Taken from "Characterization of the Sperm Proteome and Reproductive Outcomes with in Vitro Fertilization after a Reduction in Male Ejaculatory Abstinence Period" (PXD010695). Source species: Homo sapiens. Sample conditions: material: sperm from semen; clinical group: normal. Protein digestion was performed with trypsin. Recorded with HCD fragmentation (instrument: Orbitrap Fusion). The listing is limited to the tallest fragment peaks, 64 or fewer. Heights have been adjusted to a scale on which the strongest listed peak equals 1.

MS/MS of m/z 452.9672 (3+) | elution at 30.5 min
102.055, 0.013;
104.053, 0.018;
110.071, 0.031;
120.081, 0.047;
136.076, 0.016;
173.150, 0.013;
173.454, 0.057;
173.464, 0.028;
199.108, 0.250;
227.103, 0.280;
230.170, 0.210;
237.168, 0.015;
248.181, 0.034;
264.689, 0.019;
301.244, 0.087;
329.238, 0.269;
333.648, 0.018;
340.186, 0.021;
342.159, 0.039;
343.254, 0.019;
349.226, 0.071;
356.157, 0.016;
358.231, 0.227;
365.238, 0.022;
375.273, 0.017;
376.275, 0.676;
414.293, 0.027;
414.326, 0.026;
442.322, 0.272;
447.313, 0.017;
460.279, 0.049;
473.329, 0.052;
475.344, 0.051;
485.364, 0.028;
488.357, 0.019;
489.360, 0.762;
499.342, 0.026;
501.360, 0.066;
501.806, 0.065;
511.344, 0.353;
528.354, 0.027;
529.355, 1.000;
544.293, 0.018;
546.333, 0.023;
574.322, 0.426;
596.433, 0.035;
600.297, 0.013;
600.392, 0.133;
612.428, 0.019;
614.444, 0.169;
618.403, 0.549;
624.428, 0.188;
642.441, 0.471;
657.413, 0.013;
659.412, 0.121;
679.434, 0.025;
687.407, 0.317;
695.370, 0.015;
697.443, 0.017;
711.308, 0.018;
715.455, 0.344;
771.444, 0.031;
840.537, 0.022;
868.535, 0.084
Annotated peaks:
ion	m/z
y1	376.275
y2	489.360
y3	618.403
y4	715.455
y4++	358.231
b1	329.238
b2	442.322
b3	529.355
b4	642.441
b6	868.535
y3-H2O	600.392
y4-H2O	697.443
y4-H2O++	349.226
b3-H2O	511.344
b4-H2O	624.428
a1	301.244
a2	414.326
a3	501.360
a4	614.444
a6	840.537
int. PE-CO	199.108
int. PE	227.103
int. LPE	340.186
E immonium	102.055
cleaved tag	230.170
Plausible peptides:
1) [+229.1629]-VISLPELK[+229.1629] - 99%
PTMs: a TMT 6/10/11-plex tag on the N-terminus and a TMT 6/10/11-plex tag on K8
Molecular formula: C58[13C]8H115N11[15N]2O16
Monoisotopic mass: 1355.8794 Da
Precursor error: +0.3 ppm
Matched intensity: 78%
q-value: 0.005
Protein's organism: Homo sapiens
Observed mass: 1355.880 Da
Order taken from the database: none